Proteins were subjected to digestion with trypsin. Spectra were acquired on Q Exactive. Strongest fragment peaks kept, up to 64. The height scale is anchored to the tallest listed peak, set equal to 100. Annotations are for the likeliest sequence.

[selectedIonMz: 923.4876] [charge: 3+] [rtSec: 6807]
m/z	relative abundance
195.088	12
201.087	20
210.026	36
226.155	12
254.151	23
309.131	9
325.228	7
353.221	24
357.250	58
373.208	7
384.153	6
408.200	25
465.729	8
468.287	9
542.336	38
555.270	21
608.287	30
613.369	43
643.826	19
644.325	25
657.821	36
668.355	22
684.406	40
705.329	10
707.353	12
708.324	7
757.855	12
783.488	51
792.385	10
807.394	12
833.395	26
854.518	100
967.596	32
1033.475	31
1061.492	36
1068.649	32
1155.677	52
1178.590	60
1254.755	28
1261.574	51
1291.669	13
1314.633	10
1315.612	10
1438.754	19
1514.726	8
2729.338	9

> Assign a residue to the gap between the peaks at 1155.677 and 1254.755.
The interval measures 99.078 and matches valine (V), residue mass 99.068.

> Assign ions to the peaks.
  357.250 y3+
  542.336 y5+
  613.369 y6+
  684.406 y7+
  854.518 y9+
  967.596 y10+
  1068.649 y11+
  1155.677 y12+
  1254.755 y13+
  201.087 b2+
  1033.475 b11+
  1261.574 b13+
  708.324 b15++
  1514.726 b16+
  757.855 b16++
  807.394 b17++
  468.287 y4-NH3+
  254.151 int. PGV
  353.221 int. PGVV
  373.208 int. STLA
  384.153 int. PGND

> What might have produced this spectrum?
AEPGNDAHIGAPMPGVVSTLAVAAGQPIK (confidence 99%)

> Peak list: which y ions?
y3, y5, y6, y7, y9, y10, y11, y12 and y13.

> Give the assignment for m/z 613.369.
m/z 613.369 is due to y6+, that is, the last 6 residues (AGQPIK), charge 1+.

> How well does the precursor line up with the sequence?
Using the theoretical m/z of 923.4848, one obtains an error of +3.0 ppm.